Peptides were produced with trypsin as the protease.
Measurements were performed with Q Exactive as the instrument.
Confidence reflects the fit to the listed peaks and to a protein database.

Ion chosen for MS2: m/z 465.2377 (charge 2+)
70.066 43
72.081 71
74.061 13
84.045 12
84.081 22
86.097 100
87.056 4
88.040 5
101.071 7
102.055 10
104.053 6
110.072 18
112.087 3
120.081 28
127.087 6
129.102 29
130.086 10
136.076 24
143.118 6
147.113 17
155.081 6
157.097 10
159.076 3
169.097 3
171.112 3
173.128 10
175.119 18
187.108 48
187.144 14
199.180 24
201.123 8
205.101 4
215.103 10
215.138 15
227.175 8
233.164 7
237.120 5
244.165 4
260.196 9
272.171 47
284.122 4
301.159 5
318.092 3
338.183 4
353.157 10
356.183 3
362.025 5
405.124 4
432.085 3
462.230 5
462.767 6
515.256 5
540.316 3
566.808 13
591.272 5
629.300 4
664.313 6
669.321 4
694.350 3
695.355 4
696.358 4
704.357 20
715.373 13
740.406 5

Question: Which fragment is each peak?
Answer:
m/z 175.119: y1+
m/z 272.171: y2+
m/z 515.256: y4+
m/z 715.373: y6+
m/z 215.103: b2+
m/z 284.122: b3-H2O+
m/z 88.040: a1+
m/z 187.108: a2+
m/z 173.128: internal-SL-CO
m/z 201.123: internal-SL
m/z 70.066: imm. P
m/z 72.081: imm. V
m/z 84.045: imm. Q-NH3
m/z 86.097: imm. L/I
m/z 101.071: imm. Q
m/z 112.087: imm. R-NH3

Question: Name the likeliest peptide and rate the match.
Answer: DVSLQDPR
Match probability: 0.90

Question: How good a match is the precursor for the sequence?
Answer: m/z calculated: 465.2380. Resulting error: -0.6 ppm.

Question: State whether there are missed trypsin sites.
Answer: It has none.

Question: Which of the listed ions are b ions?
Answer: b2.